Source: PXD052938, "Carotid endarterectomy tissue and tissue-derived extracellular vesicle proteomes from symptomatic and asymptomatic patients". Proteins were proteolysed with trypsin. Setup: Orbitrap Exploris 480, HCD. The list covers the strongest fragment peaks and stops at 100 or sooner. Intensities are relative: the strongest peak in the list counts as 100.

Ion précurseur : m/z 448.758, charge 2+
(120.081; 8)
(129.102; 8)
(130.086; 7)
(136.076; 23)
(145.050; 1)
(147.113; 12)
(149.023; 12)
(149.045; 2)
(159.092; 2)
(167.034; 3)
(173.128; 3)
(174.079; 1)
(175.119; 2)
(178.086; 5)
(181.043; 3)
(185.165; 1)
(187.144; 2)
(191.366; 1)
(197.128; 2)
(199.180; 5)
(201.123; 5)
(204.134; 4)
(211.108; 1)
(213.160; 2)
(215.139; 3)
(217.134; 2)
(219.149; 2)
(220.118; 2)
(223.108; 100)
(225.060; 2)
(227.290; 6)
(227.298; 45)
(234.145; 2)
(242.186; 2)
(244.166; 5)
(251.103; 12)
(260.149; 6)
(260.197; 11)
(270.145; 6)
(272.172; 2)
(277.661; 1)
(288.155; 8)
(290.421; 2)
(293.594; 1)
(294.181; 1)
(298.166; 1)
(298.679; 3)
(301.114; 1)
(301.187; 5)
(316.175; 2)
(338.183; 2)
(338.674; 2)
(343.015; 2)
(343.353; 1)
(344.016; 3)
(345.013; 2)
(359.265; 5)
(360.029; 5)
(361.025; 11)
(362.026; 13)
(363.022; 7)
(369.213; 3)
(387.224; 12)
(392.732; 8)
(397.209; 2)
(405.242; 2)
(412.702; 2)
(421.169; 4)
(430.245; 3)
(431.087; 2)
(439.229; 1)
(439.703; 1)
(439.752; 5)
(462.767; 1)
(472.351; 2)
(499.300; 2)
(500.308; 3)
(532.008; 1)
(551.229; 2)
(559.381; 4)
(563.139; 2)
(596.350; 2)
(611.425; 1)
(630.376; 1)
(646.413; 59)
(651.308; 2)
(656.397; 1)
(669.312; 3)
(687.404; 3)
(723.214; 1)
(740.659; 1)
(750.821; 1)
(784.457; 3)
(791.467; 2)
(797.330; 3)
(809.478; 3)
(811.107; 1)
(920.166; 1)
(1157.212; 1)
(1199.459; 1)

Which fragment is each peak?
147.113 y1 | 260.197 y2 | 359.265 y3 | 472.351 y4 | 559.381 y5 | 646.413 y6 | 809.478 y7 | 405.242 y7²⁺ | 251.103 b2 | 129.102 y1-H2O | 130.086 y1-NH3 | 242.186 y2-H2O | 791.467 y7-H2O | 223.108 a2 | 439.752 precursor-H2O²⁺ | 173.128 internal SI-CO | 185.165 internal IV-CO | 201.123 internal SI | 213.160 internal IV | 270.145 internal SSI-H2O | 288.155 internal SSI | 387.224 internal SSIV | 136.076 imm Y

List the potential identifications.
SYSSIVLK
Confidence: 0.99

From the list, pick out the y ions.
y1, y2, y3, y4, y5, y6 and y7.